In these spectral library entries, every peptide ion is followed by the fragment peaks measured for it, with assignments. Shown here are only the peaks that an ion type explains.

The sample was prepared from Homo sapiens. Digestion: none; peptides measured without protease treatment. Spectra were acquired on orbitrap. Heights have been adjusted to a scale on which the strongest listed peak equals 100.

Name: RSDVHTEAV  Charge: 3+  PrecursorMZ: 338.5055
72.082;100 [imm. V]
74.061;8 [imm. T]
84.045;5 [imm. E-H2O]
102.055;3 [imm. E]
110.071;31 [imm. H]
118.086;31 [y1]
189.123;2 [y2]
231.097;4 [internal-TE]
237.134;5 [internal-VH]
284.124;3 [internal-SDV-H2O]
302.134;3 [internal-SDV]
359.166;36 [b3]
458.235;35 [b4]
595.293;71 [b5]
678.329;63 [b6-H2O]
696.340;42 [b6]
807.374;38 [b7-H2O]
825.383;38 [b7]
878.407;21 [b8-H2O]
896.419;9 [b8]
Assignment confidence: 0.99

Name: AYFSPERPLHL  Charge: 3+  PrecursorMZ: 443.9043
110.071;18 [imm. H]
120.081;40 [imm. F]
132.102;2 [y1]
136.075;100 [imm. Y]
207.112;70 [a2]
235.108;13 [b2]
251.151;2 [y2-H2O]
269.159;8 [y2]
283.143;8 [internal-YF-CO]
311.139;2 [internal-YF]
383.204;3 [internal-PER]
422.248;1 [y7-H2O²⁺]
465.761;1 [y8-H2O²⁺]
470.236;1 [internal-SPER]
479.300;3 [y4]
593.338;6 [internal-PERPL]
635.403;3 [y5]
730.403;13 [internal-PERPLH]
764.442;4 [y6]
844.470;2 [y7-NH3]
861.494;87 [y7]
948.525;35 [y8]
1095.595;10 [y9]
1329.689;24 [prec]
Assignment confidence: 0.99

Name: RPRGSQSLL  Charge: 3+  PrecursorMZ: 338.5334
84.045;3 [imm. Q-NH3]
86.097;100 [imm. L/I]
132.102;30 [y1]
268.655;2 [b5-H2O²⁺]
277.662;5 [b5²⁺]
537.289;1 [b5-NH3]
654.381;10 [a6]
665.339;1 [b6-NH3]
682.367;32 [b6]
741.410;85 [a7]
751.390;49 [b7-H2O]
752.383;2 [b7-NH3]
769.398;83 [b7]
854.496;62 [a8]
882.494;9 [b8]
Assignment confidence: 0.98

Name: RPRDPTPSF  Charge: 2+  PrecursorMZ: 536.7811
112.087;1 [imm. R-NH3]
120.081;3 [imm. F]
166.086;1 [y1]
254.160;1 [b2]
263.148;3 [b4²⁺]
350.171;12 [y3]
508.259;2 [b4-NH3]
525.287;6 [b4]
548.270;3 [y5]
706.365;6 [b6-NH3]
723.387;2 [b6]
907.468;3 [b8]
916.456;3 [y8]
1072.551;100 [prec]
Assignment confidence: 0.99

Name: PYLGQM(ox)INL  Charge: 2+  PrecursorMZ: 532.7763
84.044;3 [imm. Q-NH3]
86.097;100 [imm. L/I]
87.055;7 [imm. N]
101.071;3 [imm. Q]
132.101;11 [y1]
136.075;30 [imm. Y]
228.135;7 [y2-H2O]
229.118;16 [y2-NH3]
233.129;16 [a2]
261.124;15 [b2]
333.122;5 [internal-GQM(ox)]
374.205;5 [b3]
431.228;3 [b4]
559.286;28 [b5]
642.326;14 [b6-CH4SO]
689.296;5 [b6-NH3]
706.328;41 [b6]
Assignment confidence: 0.99